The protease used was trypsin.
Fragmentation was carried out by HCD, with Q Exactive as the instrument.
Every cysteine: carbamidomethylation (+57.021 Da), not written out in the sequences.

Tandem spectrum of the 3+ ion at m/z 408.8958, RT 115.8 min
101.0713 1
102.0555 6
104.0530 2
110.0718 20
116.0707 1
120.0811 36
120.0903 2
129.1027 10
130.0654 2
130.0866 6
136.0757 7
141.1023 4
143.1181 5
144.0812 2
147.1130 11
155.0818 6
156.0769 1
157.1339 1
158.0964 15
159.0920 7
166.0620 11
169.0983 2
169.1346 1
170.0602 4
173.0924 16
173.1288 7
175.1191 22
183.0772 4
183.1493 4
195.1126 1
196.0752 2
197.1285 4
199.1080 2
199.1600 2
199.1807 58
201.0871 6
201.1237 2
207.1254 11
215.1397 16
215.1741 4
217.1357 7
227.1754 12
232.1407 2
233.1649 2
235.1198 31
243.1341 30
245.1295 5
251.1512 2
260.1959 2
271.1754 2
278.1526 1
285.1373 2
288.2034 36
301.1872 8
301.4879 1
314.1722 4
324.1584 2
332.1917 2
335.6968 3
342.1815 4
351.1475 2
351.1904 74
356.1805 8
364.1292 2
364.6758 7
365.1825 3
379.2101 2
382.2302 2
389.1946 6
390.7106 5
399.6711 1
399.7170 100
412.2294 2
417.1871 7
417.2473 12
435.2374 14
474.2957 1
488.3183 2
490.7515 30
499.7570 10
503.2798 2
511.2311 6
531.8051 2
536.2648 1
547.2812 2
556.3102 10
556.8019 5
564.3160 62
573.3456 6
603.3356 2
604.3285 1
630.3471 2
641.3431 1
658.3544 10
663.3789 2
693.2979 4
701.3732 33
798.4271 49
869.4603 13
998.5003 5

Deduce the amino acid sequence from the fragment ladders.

Neutral mass 1223.666 Da (precursor m/z 408.8958, 3+).

For the y series, read from the C-terminus and start from water plus a proton (19.018):
y1 175.1191: +156.1013 = R
y2 288.2034: +113.0843 = L/I
y3 417.2473: +129.0439 = E
y4 564.3160: +147.0687 = F
y5 701.3732: +137.0572 = H
y6 798.4271: +97.0539 = P
y7 869.4603: +71.0332 = A
y8 998.5003: +129.0400 = E
Step from the final y ion to the whole peptide (MH+): 226.17 = a mass that would fit L/I + L/I

So far the sequence reads [226.17]EAPHFELR, with masses in place of the unread parts. Any L could be I.

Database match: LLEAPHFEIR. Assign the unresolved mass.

- LL: calculated 226.168, observed 226.17
Its calculated mass is 1223.666 Da, and the precursor gives 1223.666.

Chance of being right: 99%
Explained peaks: 102.0555 [immonium E] | 110.0718 [immonium H] | 120.0811 [immonium F] | 141.1023 [int AP-CO] | 169.0983 [int AP] | 173.0924 [int EA-CO] | 175.1191 [y1] | 183.0772 [int EA-H2O] | 199.1807 [a2] | 201.0871 [int EA] | 207.1254 [int PH-CO] | 215.1397 [int LE-CO] | 227.1754 [b2] | 235.1198 [int PH] | 243.1341 [int LE] | 271.1754 [y2-NH3] | 285.1373 [int HF] | 288.2034 [y2] | 314.1722 [int LEA] | 342.1815 [y5-H2O++] | 351.1904 [y5++] | 390.7106 [y6-H2O++] | 399.7170 [y6++] | 417.2473 [y3] | 435.2374 [y7++] | 490.7515 [y8-H2O++] | 499.7570 [y8++] | 511.2311 [int PHFE] | 564.3160 [y4] | 701.3732 [y5] | 798.4271 [y6] | 869.4603 [y7] | 998.5003 [y8]